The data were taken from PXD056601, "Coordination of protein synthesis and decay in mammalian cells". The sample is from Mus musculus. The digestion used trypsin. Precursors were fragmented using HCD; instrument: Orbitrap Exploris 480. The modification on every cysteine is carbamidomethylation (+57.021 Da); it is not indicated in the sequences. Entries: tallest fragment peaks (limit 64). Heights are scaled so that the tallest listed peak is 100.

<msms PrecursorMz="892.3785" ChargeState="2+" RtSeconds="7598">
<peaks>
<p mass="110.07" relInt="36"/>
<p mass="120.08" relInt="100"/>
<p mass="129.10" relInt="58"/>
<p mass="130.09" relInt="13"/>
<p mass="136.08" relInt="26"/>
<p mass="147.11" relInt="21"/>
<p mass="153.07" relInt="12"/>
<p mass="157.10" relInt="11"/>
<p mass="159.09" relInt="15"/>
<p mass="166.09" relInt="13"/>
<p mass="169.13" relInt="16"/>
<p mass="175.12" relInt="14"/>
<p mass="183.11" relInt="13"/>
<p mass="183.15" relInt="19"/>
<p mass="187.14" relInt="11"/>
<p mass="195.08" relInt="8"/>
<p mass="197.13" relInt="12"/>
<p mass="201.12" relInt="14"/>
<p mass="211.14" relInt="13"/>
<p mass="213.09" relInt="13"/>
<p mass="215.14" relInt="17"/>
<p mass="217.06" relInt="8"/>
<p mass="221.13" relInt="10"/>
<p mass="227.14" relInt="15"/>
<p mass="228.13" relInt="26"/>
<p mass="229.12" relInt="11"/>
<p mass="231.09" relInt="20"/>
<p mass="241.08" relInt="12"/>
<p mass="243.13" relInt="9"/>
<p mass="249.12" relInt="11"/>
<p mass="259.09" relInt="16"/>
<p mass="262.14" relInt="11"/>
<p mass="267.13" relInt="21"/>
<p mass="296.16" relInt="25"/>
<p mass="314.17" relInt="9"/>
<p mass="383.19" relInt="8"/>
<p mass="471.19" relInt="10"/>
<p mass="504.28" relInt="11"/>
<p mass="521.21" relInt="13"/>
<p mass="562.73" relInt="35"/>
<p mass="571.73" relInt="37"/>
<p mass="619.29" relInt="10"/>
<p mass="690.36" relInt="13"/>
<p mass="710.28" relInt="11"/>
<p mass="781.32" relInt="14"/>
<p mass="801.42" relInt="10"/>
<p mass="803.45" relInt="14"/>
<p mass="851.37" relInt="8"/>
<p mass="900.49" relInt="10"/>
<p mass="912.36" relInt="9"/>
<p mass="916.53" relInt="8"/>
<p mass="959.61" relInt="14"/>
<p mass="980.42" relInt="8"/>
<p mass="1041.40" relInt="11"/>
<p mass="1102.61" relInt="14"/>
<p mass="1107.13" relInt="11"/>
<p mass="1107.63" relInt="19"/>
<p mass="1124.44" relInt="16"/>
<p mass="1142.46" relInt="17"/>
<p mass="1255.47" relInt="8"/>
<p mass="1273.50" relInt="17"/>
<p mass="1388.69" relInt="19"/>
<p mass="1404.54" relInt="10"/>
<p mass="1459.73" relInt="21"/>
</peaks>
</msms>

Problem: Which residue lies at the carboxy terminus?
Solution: Phenylalanine [F].

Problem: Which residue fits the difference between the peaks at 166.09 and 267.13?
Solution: Gap: 101.04 | Match: threonine (T) | Residue mass: 101.05

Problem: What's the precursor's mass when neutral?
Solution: The expression (m/z − 1.00728) × 2 evaluates to 1782.742 Da.

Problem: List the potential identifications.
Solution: PSQMEHAMETMMLTF, firm, 99%

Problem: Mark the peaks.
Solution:
y1: 166.09
y2: 267.13
b6: 710.28
b7: 781.32
b8: 912.36
b9: 1041.40
b9 2+: 521.21
b10: 1142.46
b10 2+: 571.73
b11: 1273.50
b12: 1404.54
y2-H2O: 249.12
b10-H2O: 1124.44
b10-H2O 2+: 562.73
b11-H2O: 1255.47
a2: 157.10
immonium H: 110.07
immonium F: 120.08